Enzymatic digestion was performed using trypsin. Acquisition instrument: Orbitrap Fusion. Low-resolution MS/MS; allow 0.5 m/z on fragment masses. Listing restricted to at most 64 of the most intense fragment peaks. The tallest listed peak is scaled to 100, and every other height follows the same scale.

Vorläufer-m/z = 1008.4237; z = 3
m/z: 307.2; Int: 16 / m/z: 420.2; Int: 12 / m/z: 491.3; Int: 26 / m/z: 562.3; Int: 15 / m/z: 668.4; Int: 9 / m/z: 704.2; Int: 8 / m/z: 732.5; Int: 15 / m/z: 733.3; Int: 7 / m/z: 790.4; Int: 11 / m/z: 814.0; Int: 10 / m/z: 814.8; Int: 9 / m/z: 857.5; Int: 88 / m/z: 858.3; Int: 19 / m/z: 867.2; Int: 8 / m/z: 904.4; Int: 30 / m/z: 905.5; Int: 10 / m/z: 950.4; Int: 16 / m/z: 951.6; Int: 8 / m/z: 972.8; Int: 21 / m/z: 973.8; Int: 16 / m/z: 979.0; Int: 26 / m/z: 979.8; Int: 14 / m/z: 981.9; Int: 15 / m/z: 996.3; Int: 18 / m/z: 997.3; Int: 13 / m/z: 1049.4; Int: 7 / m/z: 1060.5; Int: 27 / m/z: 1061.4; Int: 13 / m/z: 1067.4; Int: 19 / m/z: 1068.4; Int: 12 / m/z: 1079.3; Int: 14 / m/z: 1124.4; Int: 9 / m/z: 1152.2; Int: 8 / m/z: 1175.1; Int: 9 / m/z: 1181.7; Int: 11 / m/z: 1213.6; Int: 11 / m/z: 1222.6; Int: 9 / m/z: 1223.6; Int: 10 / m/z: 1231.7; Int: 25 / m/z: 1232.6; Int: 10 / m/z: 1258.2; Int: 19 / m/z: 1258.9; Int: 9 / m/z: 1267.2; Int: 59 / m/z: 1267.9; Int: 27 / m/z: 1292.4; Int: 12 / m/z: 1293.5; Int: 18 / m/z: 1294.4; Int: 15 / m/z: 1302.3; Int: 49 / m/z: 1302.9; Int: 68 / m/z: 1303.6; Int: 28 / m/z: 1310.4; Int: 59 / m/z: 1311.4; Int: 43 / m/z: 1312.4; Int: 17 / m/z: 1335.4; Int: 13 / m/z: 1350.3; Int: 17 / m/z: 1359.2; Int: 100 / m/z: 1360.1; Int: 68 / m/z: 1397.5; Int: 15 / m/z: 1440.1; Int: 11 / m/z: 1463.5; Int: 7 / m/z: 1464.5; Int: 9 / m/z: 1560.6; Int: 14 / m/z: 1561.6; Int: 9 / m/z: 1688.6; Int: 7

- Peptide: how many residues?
  Residue count: 28.

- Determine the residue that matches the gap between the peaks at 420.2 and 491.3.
  A residue mass of 71.0, that of alanine (A), matches the observed gap of 71.1.

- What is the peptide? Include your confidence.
  SM[+15.9949]GEGPEYEAGWSYGADC[+57.0215]GVNDLAAIC[+57.0215]K
Confidence: confident
Competing matches: none found

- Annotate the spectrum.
  y2 = 307.2; y3 = 420.2; y4 = 491.3; y5 = 562.3; y12++ = 668.4; b7 = 704.2; y14++ = 732.5; y7 = 790.4; y15++ = 814.0; y16++ = 857.5; b8 = 867.2; y8 = 904.4; y8 isotope = 905.5; y17++ = 950.4; y18++ = 979.0; b9 = 996.3; b9 isotope = 997.3; b10-H2O = 1049.4; y10 = 1060.5; y10 isotope = 1061.4; b10 = 1067.4; b10 isotope = 1068.4; y20++ = 1079.3; b11 = 1124.4; b22++ = 1175.1; b23-H2O++ = 1222.6; b23++ = 1231.7; b24-H2O++ = 1258.2; b24++ = 1267.2; b12-H2O = 1292.4; b25++ = 1302.9; b12 = 1310.4; b12 isotope = 1311.4; y12 = 1335.4; b26++ = 1359.2; b13 = 1397.5; y14 = 1463.5; b14 = 1560.6; b14 isotope = 1561.6; b16 = 1688.6

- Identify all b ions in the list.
  b7, b8, b9, b10, b11, b12, b13, b14, b16, b22, b23, b24, b25 and b26.

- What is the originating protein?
  Aldehyde ferredoxin oxidoreductase (B2M23_16025, A0AAC9W3R8), residues 308 to 335; the same sequence is also encoded elsewhere (other genes: 1).

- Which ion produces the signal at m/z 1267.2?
  m/z 1267.2 is assigned as b24++, that is, the first 24 residues (SMGEGPEYEAGWSYGADCGVNDLA), charge 2+.

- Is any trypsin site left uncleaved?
  No site was missed.